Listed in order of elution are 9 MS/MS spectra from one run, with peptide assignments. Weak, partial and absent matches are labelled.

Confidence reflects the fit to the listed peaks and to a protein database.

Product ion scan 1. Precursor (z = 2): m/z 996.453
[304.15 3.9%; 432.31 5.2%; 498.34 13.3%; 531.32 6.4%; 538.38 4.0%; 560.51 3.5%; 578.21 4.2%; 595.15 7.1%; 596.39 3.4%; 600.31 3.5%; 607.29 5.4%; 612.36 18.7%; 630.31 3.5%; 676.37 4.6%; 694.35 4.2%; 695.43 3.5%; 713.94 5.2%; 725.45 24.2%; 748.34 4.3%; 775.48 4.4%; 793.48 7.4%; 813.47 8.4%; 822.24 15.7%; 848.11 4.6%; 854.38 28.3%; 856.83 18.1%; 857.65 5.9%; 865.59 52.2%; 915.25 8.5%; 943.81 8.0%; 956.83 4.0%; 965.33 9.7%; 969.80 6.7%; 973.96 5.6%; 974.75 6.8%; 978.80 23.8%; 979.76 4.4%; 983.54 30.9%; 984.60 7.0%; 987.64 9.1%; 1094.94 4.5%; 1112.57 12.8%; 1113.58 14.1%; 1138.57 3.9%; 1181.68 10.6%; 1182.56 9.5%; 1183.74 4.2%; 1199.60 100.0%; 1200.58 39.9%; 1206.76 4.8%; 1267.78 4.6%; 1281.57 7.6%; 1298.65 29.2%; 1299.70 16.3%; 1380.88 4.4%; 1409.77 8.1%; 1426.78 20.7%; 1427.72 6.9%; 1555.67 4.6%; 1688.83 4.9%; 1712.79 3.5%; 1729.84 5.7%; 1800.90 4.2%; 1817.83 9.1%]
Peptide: YVSSEQVSEEEINH(cam)ER
Match confidence: 85%
Next best: something else (confidence 15%)
Bond coverage: 15 of 15
Peak annotations:
[304.15 3.9% [y2+]; 432.31 5.2% [unknown]; 498.34 13.3% [y3+]; 531.32 6.4% [unknown]; 538.38 4.0% [a5+]; 560.51 3.5% [unknown]; 578.21 4.2% [unknown]; 595.15 7.1% [unknown]; 596.39 3.4% [unknown]; 600.31 3.5% [y9++]; 607.29 5.4% [unknown]; 612.36 18.7% [y4+]; 630.31 3.5% [unknown]; 676.37 4.6% [b6-H2O+]; 694.35 4.2% [b6+]; 695.43 3.5% [unknown]; 713.94 5.2% [y11++]; 725.45 24.2% [y5+]; 748.34 4.3% [unknown]; 775.48 4.4% [b7-H2O+]; 793.48 7.4% [b7+]; 813.47 8.4% [unknown]; 822.24 15.7% [y13++]; 848.11 4.6% [unknown]; 854.38 28.3% [y6+]; 856.83 18.1% [unknown]; 857.65 5.9% [unknown]; 865.59 52.2% [y14++]; 915.25 8.5% [y15++]; 943.81 8.0% [unknown]; 956.83 4.0% [unknown]; 965.33 9.7% [unknown]; 969.80 6.7% [unknown]; 973.96 5.6% [unknown]; 974.75 6.8% [unknown]; 978.80 23.8% [unknown]; 979.76 4.4% [unknown]; 983.54 30.9% [y7+]; 984.60 7.0% [y7+ isotope]; 987.64 9.1% [precursor-H2O++]; 1094.94 4.5% [unknown]; 1112.57 12.8% [y8+]; 1113.58 14.1% [unknown]; 1138.57 3.9% [b10+]; 1181.68 10.6% [y9-H2O+]; 1182.56 9.5% [unknown]; 1183.74 4.2% [unknown]; 1199.60 100.0% [y9+]; 1200.58 39.9% [y9+ isotope]; 1206.76 4.8% [unknown]; 1267.78 4.6% [b11+]; 1281.57 7.6% [y10-NH3+]; 1298.65 29.2% [y10+]; 1299.70 16.3% [y10+ isotope]; 1380.88 4.4% [b12+]; 1409.77 8.1% [y11-NH3+]; 1426.78 20.7% [y11+]; 1427.72 6.9% [y11+ isotope]; 1555.67 4.6% [y12+]; 1688.83 4.9% [b14+]; 1712.79 3.5% [y14-NH3+]; 1729.84 5.7% [y14+]; 1800.90 4.2% [b15-NH3+]; 1817.83 9.1% [b15+]]

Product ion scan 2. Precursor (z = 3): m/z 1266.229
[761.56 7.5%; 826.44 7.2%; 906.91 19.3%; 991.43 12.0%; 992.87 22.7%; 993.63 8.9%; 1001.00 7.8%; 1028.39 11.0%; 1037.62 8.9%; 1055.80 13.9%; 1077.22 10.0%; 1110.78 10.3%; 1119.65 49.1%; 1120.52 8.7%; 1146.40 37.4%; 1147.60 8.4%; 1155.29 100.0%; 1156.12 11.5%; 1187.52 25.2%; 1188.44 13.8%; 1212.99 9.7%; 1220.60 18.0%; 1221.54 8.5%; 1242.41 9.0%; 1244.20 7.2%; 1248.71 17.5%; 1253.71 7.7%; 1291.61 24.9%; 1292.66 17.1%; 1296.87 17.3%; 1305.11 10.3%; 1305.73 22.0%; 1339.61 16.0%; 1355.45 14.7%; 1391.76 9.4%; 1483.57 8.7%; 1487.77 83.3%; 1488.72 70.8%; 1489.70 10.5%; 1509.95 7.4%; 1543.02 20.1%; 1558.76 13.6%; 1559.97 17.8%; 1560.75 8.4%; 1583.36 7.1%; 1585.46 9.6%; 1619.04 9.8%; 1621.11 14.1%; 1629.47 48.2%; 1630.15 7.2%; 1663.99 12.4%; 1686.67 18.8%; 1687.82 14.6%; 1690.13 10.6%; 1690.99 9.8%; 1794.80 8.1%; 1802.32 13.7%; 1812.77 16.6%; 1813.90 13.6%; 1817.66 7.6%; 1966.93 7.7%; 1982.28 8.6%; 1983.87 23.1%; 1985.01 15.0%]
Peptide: GHDDDSSSKEEPAKEEAPAEQ(deam)APVATQTEEVDENR
Match confidence: 80%
Next best: GHDDDSSSKEEPAKEEAPAEQAPVATQ(deam)TEEVDENR (confidence 10%)
Peak annotations under the best match:
[761.56 7.5% [y6+]; 826.44 7.2% [unknown]; 906.91 19.3% [b17++]; 991.43 12.0% [y8+]; 992.87 22.7% [y18++]; 993.63 8.9% [unknown]; 1001.00 7.8% [unknown]; 1028.39 11.0% [unknown]; 1037.62 8.9% [unknown]; 1055.80 13.9% [b20++ or b30+++]; 1077.22 10.0% [unknown]; 1110.78 10.3% [unknown]; 1119.65 49.1% [y9+]; 1120.52 8.7% [y9+ isotope]; 1146.40 37.4% [b22-H2O++]; 1147.60 8.4% [unknown]; 1155.29 100.0% [b22++]; 1156.12 11.5% [unknown]; 1187.52 25.2% [b11+]; 1188.44 13.8% [b11+ isotope]; 1212.99 9.7% [unknown]; 1220.60 18.0% [y10+]; 1221.54 8.5% [unknown]; 1242.41 9.0% [unknown]; 1244.20 7.2% [unknown]; 1248.71 17.5% [unknown]; 1253.71 7.7% [b24++]; 1291.61 24.9% [y11+]; 1292.66 17.1% [y11+ isotope]; 1296.87 17.3% [unknown]; 1305.11 10.3% [unknown]; 1305.73 22.0% [y24++]; 1339.61 16.0% [b26++]; 1355.45 14.7% [b13+]; 1391.76 9.4% [unknown]; 1483.57 8.7% [b14+]; 1487.77 83.3% [y13+]; 1488.72 70.8% [y13+ isotope]; 1489.70 10.5% [unknown]; 1509.95 7.4% [b29-H2O++]; 1543.02 20.1% [unknown]; 1558.76 13.6% [y14+]; 1559.97 17.8% [unknown]; 1560.75 8.4% [unknown]; 1583.36 7.1% [b30++]; 1585.46 9.6% [unknown]; 1619.04 9.8% [unknown]; 1621.11 14.1% [unknown]; 1629.47 48.2% [y30++]; 1630.15 7.2% [unknown]; 1663.99 12.4% [unknown]; 1686.67 18.8% [y31++]; 1687.82 14.6% [y15+]; 1690.13 10.6% [unknown]; 1690.99 9.8% [unknown]; 1794.80 8.1% [b17-H2O+]; 1802.32 13.7% [unknown]; 1812.77 16.6% [b17+]; 1813.90 13.6% [b17+ isotope]; 1817.66 7.6% [unknown]; 1966.93 7.7% [y18-H2O+]; 1982.28 8.6% [unknown]; 1983.87 23.1% [unknown]; 1985.01 15.0% [unknown]]

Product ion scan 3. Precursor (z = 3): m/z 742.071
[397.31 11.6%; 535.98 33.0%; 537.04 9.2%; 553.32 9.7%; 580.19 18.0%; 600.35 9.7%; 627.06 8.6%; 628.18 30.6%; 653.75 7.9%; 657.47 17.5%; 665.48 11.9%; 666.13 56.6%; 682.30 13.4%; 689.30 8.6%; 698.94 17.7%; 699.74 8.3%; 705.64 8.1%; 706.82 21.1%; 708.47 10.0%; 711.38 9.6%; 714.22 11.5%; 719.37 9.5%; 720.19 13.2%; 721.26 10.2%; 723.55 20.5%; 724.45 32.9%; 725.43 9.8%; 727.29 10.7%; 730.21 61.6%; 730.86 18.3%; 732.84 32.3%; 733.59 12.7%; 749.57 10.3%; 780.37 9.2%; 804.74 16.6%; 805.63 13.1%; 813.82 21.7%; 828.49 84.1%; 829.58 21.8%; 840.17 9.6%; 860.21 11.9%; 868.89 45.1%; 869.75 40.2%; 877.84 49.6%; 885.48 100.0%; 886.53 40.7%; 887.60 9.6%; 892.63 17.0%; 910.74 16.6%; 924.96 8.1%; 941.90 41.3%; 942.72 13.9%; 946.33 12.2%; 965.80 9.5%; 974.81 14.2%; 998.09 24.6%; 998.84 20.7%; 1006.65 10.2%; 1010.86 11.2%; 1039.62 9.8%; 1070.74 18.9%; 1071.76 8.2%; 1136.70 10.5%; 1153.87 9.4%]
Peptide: EVLKQQALNEGK(cm)PENIVEK
Match confidence: 40%
Next best: something else (confidence 60%)
Peak annotations:
[397.31 11.6% [unknown]; 535.98 33.0% [unknown]; 537.04 9.2% [unknown]; 553.32 9.7% [unknown]; 580.19 18.0% [unknown]; 600.35 9.7% [unknown]; 627.06 8.6% [unknown]; 628.18 30.6% [unknown]; 653.75 7.9% [unknown]; 657.47 17.5% [unknown]; 665.48 11.9% [unknown]; 666.13 56.6% [y17+++]; 682.30 13.4% [unknown]; 689.30 8.6% [unknown]; 698.94 17.7% [b12++]; 699.74 8.3% [unknown]; 705.64 8.1% [unknown]; 706.82 21.1% [unknown]; 708.47 10.0% [b6-H2O+]; 711.38 9.6% [unknown]; 714.22 11.5% [unknown]; 719.37 9.5% [unknown]; 720.19 13.2% [unknown]; 721.26 10.2% [unknown]; 723.55 20.5% [unknown]; 724.45 32.9% [unknown]; 725.43 9.8% [unknown]; 727.29 10.7% [unknown]; 730.21 61.6% [unknown]; 730.86 18.3% [unknown]; 732.84 32.3% [unknown]; 733.59 12.7% [unknown]; 749.57 10.3% [unknown]; 780.37 9.2% [unknown]; 804.74 16.6% [unknown]; 805.63 13.1% [unknown]; 813.82 21.7% [unknown]; 828.49 84.1% [y7+]; 829.58 21.8% [y7+ isotope]; 840.17 9.6% [unknown]; 860.21 11.9% [unknown]; 868.89 45.1% [b15++]; 869.75 40.2% [unknown]; 877.84 49.6% [y15++]; 885.48 100.0% [unknown]; 886.53 40.7% [unknown]; 887.60 9.6% [unknown]; 892.63 17.0% [unknown]; 910.74 16.6% [unknown]; 924.96 8.1% [unknown]; 941.90 41.3% [y16++]; 942.72 13.9% [unknown]; 946.33 12.2% [unknown]; 965.80 9.5% [unknown]; 974.81 14.2% [unknown]; 998.09 24.6% [unknown]; 998.84 20.7% [y17++]; 1006.65 10.2% [unknown]; 1010.86 11.2% [unknown]; 1039.62 9.8% [unknown]; 1070.74 18.9% [unknown]; 1071.76 8.2% [unknown]; 1136.70 10.5% [unknown]; 1153.87 9.4% [unknown]]

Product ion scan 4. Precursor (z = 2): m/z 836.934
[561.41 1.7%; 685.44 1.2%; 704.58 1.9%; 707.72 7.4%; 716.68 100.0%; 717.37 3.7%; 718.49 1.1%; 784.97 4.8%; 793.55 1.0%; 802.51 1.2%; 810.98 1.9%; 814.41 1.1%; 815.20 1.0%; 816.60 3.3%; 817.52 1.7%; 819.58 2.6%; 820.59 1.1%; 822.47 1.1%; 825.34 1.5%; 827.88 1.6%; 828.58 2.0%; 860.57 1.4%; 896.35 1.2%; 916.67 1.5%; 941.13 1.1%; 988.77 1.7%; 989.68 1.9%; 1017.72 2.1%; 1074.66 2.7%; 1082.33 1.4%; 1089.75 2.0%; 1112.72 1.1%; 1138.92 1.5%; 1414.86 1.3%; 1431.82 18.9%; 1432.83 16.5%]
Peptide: (cam)-ALPMNTGAEAVETALK
Match confidence: 35%
Next best: something else (confidence 65%)
Peak annotations:
[561.41 1.7% [y5+]; 685.44 1.2% [unknown]; 704.58 1.9% [unknown]; 707.72 7.4% [unknown]; 716.68 100.0% [y14++]; 717.37 3.7% [unknown]; 718.49 1.1% [unknown]; 784.97 4.8% [unknown]; 793.55 1.0% [unknown]; 802.51 1.2% [unknown]; 810.98 1.9% [unknown]; 814.41 1.1% [unknown]; 815.20 1.0% [unknown]; 816.60 3.3% [unknown]; 817.52 1.7% [unknown]; 819.58 2.6% [unknown]; 820.59 1.1% [unknown]; 822.47 1.1% [unknown]; 825.34 1.5% [unknown]; 827.88 1.6% [unknown]; 828.58 2.0% [unknown]; 860.57 1.4% [unknown]; 896.35 1.2% [unknown]; 916.67 1.5% [unknown]; 941.13 1.1% [unknown]; 988.77 1.7% [unknown]; 989.68 1.9% [unknown]; 1017.72 2.1% [unknown]; 1074.66 2.7% [unknown]; 1082.33 1.4% [unknown]; 1089.75 2.0% [y11+]; 1112.72 1.1% [unknown]; 1138.92 1.5% [unknown]; 1414.86 1.3% [unknown]; 1431.82 18.9% [y14+]; 1432.83 16.5% [y14+ isotope]]

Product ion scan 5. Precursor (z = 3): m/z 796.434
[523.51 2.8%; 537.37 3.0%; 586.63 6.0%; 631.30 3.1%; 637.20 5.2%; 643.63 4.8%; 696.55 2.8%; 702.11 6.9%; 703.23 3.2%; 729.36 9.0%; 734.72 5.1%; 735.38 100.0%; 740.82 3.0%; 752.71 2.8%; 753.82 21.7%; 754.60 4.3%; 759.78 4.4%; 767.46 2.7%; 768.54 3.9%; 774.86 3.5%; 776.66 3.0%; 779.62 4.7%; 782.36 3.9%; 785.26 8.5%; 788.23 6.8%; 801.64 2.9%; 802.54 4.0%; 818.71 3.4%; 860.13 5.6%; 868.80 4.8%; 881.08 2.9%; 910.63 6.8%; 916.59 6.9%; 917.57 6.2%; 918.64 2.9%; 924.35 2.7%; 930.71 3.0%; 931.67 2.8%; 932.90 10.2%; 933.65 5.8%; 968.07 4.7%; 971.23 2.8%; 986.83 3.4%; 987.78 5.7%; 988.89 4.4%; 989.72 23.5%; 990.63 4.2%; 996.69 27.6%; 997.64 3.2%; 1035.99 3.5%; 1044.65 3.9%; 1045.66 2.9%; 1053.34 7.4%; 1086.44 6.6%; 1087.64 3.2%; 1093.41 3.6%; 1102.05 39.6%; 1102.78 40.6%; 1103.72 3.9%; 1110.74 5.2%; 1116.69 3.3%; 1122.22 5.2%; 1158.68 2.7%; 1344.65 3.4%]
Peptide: GKPQIEVTFDIDKN(deam)GIVNVTAK
Match confidence: 55%
Next best: something else (confidence 45%)
Peak annotations:
[523.51 2.8% [unknown]; 537.37 3.0% [unknown]; 586.63 6.0% [unknown]; 631.30 3.1% [y6+]; 637.20 5.2% [unknown]; 643.63 4.8% [unknown]; 696.55 2.8% [unknown]; 702.11 6.9% [unknown]; 703.23 3.2% [unknown]; 729.36 9.0% [unknown]; 734.72 5.1% [unknown]; 735.38 100.0% [unknown]; 740.82 3.0% [unknown]; 752.71 2.8% [unknown]; 753.82 21.7% [unknown]; 754.60 4.3% [unknown]; 759.78 4.4% [unknown]; 767.46 2.7% [unknown]; 768.54 3.9% [unknown]; 774.86 3.5% [unknown]; 776.66 3.0% [unknown]; 779.62 4.7% [unknown]; 782.36 3.9% [unknown]; 785.26 8.5% [b14-H2O++ or b14-NH3++]; 788.23 6.8% [unknown]; 801.64 2.9% [unknown]; 802.54 4.0% [unknown]; 818.71 3.4% [unknown]; 860.13 5.6% [unknown]; 868.80 4.8% [unknown]; 881.08 2.9% [unknown]; 910.63 6.8% [unknown]; 916.59 6.9% [y9+]; 917.57 6.2% [unknown]; 918.64 2.9% [unknown]; 924.35 2.7% [unknown]; 930.71 3.0% [unknown]; 931.67 2.8% [unknown]; 932.90 10.2% [y17++]; 933.65 5.8% [unknown]; 968.07 4.7% [unknown]; 971.23 2.8% [unknown]; 986.83 3.4% [unknown]; 987.78 5.7% [unknown]; 988.89 4.4% [unknown]; 989.72 23.5% [unknown]; 990.63 4.2% [unknown]; 996.69 27.6% [unknown]; 997.64 3.2% [unknown]; 1035.99 3.5% [unknown]; 1044.65 3.9% [y10+]; 1045.66 2.9% [y10+ isotope]; 1053.34 7.4% [unknown]; 1086.44 6.6% [unknown]; 1087.64 3.2% [unknown]; 1093.41 3.6% [unknown]; 1102.05 39.6% [y20++]; 1102.78 40.6% [unknown]; 1103.72 3.9% [unknown]; 1110.74 5.2% [unknown]; 1116.69 3.3% [unknown]; 1122.22 5.2% [unknown]; 1158.68 2.7% [unknown]; 1344.65 3.4% [unknown]]

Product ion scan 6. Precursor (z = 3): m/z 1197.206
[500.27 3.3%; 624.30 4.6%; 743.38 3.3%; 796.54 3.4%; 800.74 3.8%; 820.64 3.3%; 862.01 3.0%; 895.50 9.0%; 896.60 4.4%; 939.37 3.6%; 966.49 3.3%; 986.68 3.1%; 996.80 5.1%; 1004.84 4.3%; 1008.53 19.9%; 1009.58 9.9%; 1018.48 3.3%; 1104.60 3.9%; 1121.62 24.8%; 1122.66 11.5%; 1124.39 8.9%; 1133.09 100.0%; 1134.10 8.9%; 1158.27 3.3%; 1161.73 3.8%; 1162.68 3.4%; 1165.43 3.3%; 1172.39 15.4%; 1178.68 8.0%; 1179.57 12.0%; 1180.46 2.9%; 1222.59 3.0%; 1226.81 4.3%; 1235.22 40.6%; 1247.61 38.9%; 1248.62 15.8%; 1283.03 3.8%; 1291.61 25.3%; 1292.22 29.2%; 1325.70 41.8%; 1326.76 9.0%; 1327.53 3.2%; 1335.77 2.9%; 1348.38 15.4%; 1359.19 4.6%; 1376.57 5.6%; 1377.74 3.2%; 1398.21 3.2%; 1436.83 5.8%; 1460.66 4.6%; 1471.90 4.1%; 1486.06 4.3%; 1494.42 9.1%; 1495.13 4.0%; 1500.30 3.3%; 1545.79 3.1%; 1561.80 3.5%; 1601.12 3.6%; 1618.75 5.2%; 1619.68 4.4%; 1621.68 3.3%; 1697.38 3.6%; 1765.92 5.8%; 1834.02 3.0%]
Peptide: (cam)-YKDQGFVILGFPC(cam)NQFGGQEPGSGEEAAQNC(cam)K
Match confidence: 45%
Next best: YK(cam)DQGFVILGFPC(cam)NQFGGQEPGSGEEAAQNC(cam)K (confidence 15%); YKD(cam)QGFVILGFPC(cam)NQFGGQEPGSGEEAAQNC(cam)K (confidence 5%); something else (confidence 35%)
Peak annotations under the best match:
[500.27 3.3% [unknown]; 624.30 4.6% [y12++]; 743.38 3.3% [unknown]; 796.54 3.4% [b6+]; 800.74 3.8% [unknown]; 820.64 3.3% [unknown]; 862.01 3.0% [unknown]; 895.50 9.0% [b7+]; 896.60 4.4% [b7+ isotope]; 939.37 3.6% [unknown]; 966.49 3.3% [unknown]; 986.68 3.1% [b16++]; 996.80 5.1% [unknown]; 1004.84 4.3% [unknown]; 1008.53 19.9% [b8+]; 1009.58 9.9% [b8+ isotope]; 1018.48 3.3% [unknown]; 1104.60 3.9% [b9-NH3+]; 1121.62 24.8% [b9+]; 1122.66 11.5% [b9+ isotope]; 1124.39 8.9% [unknown]; 1133.09 100.0% [y21++]; 1134.10 8.9% [unknown]; 1158.27 3.3% [unknown]; 1161.73 3.8% [b10-NH3+]; 1162.68 3.4% [b10-NH3+ isotope]; 1165.43 3.3% [unknown]; 1172.39 15.4% [b20++]; 1178.68 8.0% [b10+]; 1179.57 12.0% [unknown]; 1180.46 2.9% [unknown]; 1222.59 3.0% [unknown]; 1226.81 4.3% [unknown]; 1235.22 40.6% [y23++]; 1247.61 38.9% [y12+]; 1248.62 15.8% [y12+ isotope]; 1283.03 3.8% [unknown]; 1291.61 25.3% [y24++]; 1292.22 29.2% [unknown]; 1325.70 41.8% [b11+]; 1326.76 9.0% [b11+ isotope]; 1327.53 3.2% [unknown]; 1335.77 2.9% [unknown]; 1348.38 15.4% [y25++]; 1359.19 4.6% [unknown]; 1376.57 5.6% [y13+]; 1377.74 3.2% [y13+ isotope]; 1398.21 3.2% [unknown]; 1436.83 5.8% [unknown]; 1460.66 4.6% [unknown]; 1471.90 4.1% [unknown]; 1486.06 4.3% [unknown]; 1494.42 9.1% [unknown]; 1495.13 4.0% [unknown]; 1500.30 3.3% [unknown]; 1545.79 3.1% [unknown]; 1561.80 3.5% [y15+]; 1601.12 3.6% [unknown]; 1618.75 5.2% [y16+]; 1619.68 4.4% [y16+ isotope]; 1621.68 3.3% [unknown]; 1697.38 3.6% [unknown]; 1765.92 5.8% [y17+]; 1834.02 3.0% [unknown]]

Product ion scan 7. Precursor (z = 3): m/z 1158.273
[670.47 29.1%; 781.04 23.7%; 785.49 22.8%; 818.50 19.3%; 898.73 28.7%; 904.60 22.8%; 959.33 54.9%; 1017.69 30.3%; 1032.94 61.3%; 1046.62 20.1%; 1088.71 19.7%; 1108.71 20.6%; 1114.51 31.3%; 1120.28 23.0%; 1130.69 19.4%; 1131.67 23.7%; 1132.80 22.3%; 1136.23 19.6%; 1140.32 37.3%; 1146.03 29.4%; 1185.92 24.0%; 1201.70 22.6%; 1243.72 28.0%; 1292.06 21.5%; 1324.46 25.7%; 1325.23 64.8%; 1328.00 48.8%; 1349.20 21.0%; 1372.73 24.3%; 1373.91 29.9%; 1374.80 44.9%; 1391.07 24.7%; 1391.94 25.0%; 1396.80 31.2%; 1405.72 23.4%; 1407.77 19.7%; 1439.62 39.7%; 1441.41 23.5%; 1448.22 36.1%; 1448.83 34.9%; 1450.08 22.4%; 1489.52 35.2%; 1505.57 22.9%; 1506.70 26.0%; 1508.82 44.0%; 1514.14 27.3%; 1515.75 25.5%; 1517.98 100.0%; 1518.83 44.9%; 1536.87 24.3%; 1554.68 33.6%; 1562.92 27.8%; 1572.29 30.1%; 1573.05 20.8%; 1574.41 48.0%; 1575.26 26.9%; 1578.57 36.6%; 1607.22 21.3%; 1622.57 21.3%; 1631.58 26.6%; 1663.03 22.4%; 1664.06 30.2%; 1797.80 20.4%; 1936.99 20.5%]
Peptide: none found

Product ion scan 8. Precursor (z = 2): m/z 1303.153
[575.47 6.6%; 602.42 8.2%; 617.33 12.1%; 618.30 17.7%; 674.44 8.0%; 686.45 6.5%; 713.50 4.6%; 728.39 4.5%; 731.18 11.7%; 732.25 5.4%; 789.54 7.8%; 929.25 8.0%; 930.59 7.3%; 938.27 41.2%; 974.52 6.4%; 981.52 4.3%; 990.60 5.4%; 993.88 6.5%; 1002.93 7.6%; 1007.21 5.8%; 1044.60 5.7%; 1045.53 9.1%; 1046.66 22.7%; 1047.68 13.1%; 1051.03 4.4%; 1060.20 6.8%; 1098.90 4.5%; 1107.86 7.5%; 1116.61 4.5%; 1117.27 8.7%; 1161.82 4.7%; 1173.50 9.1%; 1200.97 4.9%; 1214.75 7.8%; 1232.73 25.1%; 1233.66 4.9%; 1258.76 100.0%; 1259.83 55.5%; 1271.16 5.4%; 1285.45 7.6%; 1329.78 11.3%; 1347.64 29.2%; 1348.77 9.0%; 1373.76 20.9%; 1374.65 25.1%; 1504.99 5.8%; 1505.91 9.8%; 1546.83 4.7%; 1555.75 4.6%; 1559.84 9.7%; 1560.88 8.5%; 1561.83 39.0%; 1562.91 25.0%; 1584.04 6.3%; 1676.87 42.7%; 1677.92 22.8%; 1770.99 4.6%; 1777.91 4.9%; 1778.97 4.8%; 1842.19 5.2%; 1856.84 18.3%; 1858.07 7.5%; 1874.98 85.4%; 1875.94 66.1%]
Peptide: FLILDEPTN(deam)GMDPDGSIDVLTTIK
Match confidence: 98%
Bond coverage: 15 of 23
Peak annotations:
[575.47 6.6% [y5+]; 602.42 8.2% [b5+]; 617.33 12.1% [unknown]; 618.30 17.7% [unknown]; 674.44 8.0% [y6+]; 686.45 6.5% [unknown]; 713.50 4.6% [b6-H2O+]; 728.39 4.5% [unknown]; 731.18 11.7% [unknown]; 732.25 5.4% [unknown]; 789.54 7.8% [y7+]; 929.25 8.0% [y18-H2O++]; 930.59 7.3% [unknown]; 938.27 41.2% [y18++]; 974.52 6.4% [unknown]; 981.52 4.3% [unknown]; 990.60 5.4% [unknown]; 993.88 6.5% [unknown]; 1002.93 7.6% [unknown]; 1007.21 5.8% [unknown]; 1044.60 5.7% [b9+]; 1045.53 9.1% [unknown]; 1046.66 22.7% [y10+]; 1047.68 13.1% [y10+ isotope]; 1051.03 4.4% [y20-H2O++]; 1060.20 6.8% [y20++]; 1098.90 4.5% [unknown]; 1107.86 7.5% [unknown]; 1116.61 4.5% [y21++]; 1117.27 8.7% [unknown]; 1161.82 4.7% [y11+]; 1173.50 9.1% [y22++]; 1200.97 4.9% [unknown]; 1214.75 7.8% [b11-H2O+]; 1232.73 25.1% [b11+]; 1233.66 4.9% [b11+ isotope]; 1258.76 100.0% [y12+]; 1259.83 55.5% [y12+ isotope]; 1271.16 5.4% [unknown]; 1285.45 7.6% [unknown]; 1329.78 11.3% [b12-H2O+]; 1347.64 29.2% [b12+]; 1348.77 9.0% [b12+ isotope]; 1373.76 20.9% [y13+]; 1374.65 25.1% [unknown]; 1504.99 5.8% [unknown]; 1505.91 9.8% [unknown]; 1546.83 4.7% [unknown]; 1555.75 4.6% [unknown]; 1559.84 9.7% [b14+]; 1560.88 8.5% [b14+ isotope]; 1561.83 39.0% [y15+]; 1562.91 25.0% [y15+ isotope]; 1584.04 6.3% [unknown]; 1676.87 42.7% [y16+]; 1677.92 22.8% [y16+ isotope]; 1770.99 4.6% [unknown]; 1777.91 4.9% [y17+]; 1778.97 4.8% [y17+ isotope]; 1842.19 5.2% [unknown]; 1856.84 18.3% [unknown]; 1858.07 7.5% [unknown]; 1874.98 85.4% [y18+]; 1875.94 66.1% [y18+ isotope]]

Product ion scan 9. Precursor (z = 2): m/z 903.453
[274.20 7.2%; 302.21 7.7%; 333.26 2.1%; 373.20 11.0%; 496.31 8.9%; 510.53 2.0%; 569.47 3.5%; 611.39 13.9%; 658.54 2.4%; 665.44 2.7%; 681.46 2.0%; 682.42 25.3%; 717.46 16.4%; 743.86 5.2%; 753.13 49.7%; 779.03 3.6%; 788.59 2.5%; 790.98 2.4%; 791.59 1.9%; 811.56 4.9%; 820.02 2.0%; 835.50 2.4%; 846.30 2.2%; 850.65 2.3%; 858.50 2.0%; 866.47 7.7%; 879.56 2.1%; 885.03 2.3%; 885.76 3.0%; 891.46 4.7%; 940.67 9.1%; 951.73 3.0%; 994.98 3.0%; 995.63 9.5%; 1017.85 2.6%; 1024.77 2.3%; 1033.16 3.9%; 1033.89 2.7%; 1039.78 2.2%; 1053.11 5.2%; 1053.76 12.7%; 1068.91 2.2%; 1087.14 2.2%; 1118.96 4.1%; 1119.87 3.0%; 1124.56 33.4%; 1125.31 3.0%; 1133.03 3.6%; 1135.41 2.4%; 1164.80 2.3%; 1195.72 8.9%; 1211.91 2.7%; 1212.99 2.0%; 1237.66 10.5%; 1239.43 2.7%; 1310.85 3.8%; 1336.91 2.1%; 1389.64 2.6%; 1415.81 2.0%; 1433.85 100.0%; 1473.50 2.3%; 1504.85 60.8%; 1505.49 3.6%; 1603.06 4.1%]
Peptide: (cam)-MIAPVLEELAADYEGK
Match confidence: 65%
Next best: M(cam)IAPVLEELAADYEGK (confidence 5%); something else (confidence 30%)
Peak annotations under the best match:
[274.20 7.2% [a2+]; 302.21 7.7% [b2+]; 333.26 2.1% [y3+]; 373.20 11.0% [b3+]; 496.31 8.9% [y4+]; 510.53 2.0% [unknown]; 569.47 3.5% [b5+]; 611.39 13.9% [y5+]; 658.54 2.4% [unknown]; 665.44 2.7% [unknown]; 681.46 2.0% [unknown]; 682.42 25.3% [y6+ or b6+]; 717.46 16.4% [y13++]; 743.86 5.2% [unknown]; 753.13 49.7% [y14++ or y7+]; 779.03 3.6% [unknown]; 788.59 2.5% [unknown]; 790.98 2.4% [unknown]; 791.59 1.9% [unknown]; 811.56 4.9% [b7+]; 820.02 2.0% [unknown]; 835.50 2.4% [unknown]; 846.30 2.2% [unknown]; 850.65 2.3% [unknown]; 858.50 2.0% [unknown]; 866.47 7.7% [y8+]; 879.56 2.1% [unknown]; 885.03 2.3% [unknown]; 885.76 3.0% [unknown]; 891.46 4.7% [unknown]; 940.67 9.1% [b8+]; 951.73 3.0% [unknown]; 994.98 3.0% [unknown]; 995.63 9.5% [y9+]; 1017.85 2.6% [unknown]; 1024.77 2.3% [unknown]; 1033.16 3.9% [unknown]; 1033.89 2.7% [unknown]; 1039.78 2.2% [unknown]; 1053.11 5.2% [unknown]; 1053.76 12.7% [b9+]; 1068.91 2.2% [unknown]; 1087.14 2.2% [unknown]; 1118.96 4.1% [unknown]; 1119.87 3.0% [unknown]; 1124.56 33.4% [y10+]; 1125.31 3.0% [unknown]; 1133.03 3.6% [unknown]; 1135.41 2.4% [unknown]; 1164.80 2.3% [unknown]; 1195.72 8.9% [b11+]; 1211.91 2.7% [unknown]; 1212.99 2.0% [unknown]; 1237.66 10.5% [y11+]; 1239.43 2.7% [unknown]; 1310.85 3.8% [b12+]; 1336.91 2.1% [y12+]; 1389.64 2.6% [unknown]; 1415.81 2.0% [y13-H2O+]; 1433.85 100.0% [y13+]; 1473.50 2.3% [unknown]; 1504.85 60.8% [y14+]; 1505.49 3.6% [unknown]; 1603.06 4.1% [unknown]]

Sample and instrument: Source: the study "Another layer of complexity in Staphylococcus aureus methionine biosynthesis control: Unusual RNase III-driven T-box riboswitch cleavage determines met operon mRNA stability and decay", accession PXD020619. Sample organism: Staphylococcus aureus subsp. aureus str. Newman. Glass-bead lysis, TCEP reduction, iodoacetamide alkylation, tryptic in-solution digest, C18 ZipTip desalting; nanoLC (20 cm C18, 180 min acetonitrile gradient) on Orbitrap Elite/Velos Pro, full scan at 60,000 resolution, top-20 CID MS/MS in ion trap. Sample details: strain: Newman; material: cells; medium: chemically defined medium without methionine; treatment: methionine addition after methionine deprivation; dose: 10 mM methionine; time: 240 min after methionine addition; method: Orbitrap Elite, label-free. Digested with trypsin. Acquired with CID fragmentation. Fragments were measured at unit resolution, so match them within 0.5 m/z.